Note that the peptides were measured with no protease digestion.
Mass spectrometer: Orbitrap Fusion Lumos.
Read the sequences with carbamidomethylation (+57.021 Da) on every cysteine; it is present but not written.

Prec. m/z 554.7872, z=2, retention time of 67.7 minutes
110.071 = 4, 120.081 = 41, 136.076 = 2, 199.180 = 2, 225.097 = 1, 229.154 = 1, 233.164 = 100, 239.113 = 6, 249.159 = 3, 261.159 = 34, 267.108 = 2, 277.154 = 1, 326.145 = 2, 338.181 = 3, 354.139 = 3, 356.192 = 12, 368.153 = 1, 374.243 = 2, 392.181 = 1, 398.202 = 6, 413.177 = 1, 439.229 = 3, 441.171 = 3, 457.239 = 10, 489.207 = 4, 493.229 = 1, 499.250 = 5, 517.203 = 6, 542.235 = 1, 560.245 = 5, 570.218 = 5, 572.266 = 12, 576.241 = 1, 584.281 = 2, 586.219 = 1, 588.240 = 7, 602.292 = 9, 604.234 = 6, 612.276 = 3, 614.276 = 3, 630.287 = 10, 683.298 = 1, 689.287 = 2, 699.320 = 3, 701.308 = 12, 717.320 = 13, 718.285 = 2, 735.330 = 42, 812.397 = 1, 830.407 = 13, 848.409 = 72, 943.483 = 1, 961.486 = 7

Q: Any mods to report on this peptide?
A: No modification to report.

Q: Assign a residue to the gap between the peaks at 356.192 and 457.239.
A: The gap comes to 101.047. The residue that fits is threonine (T), residue mass 101.048.

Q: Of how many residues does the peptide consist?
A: The peptide is 9 residues long.

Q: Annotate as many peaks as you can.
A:
233.164: a2
848.409: y7
735.330: y6
120.081: Imm-F
261.159: b2
830.407: y7-H2O
717.320: y6-H2O
572.266: y5
356.192: y3
457.239: y4
239.113: int TH
517.203: int YDTH
110.071: Imm-H
439.229: y4-H2O
441.171: int DTHS
249.159: int IY-CO
338.181: y3-H2O
354.139: int DTH
374.243: b3
136.076: Imm-Y
326.145: int THS
225.097: int HS
277.154: int IY
493.229: int IYDT
943.483: y8-H2O
392.181: int IYD

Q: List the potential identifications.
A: FIIYDTHSL, probability 0.99
Probable second peptide in the scan: FIFSDTHEL [z=2] - y3 398.202, y4 499.250, y5 614.276, y6 701.308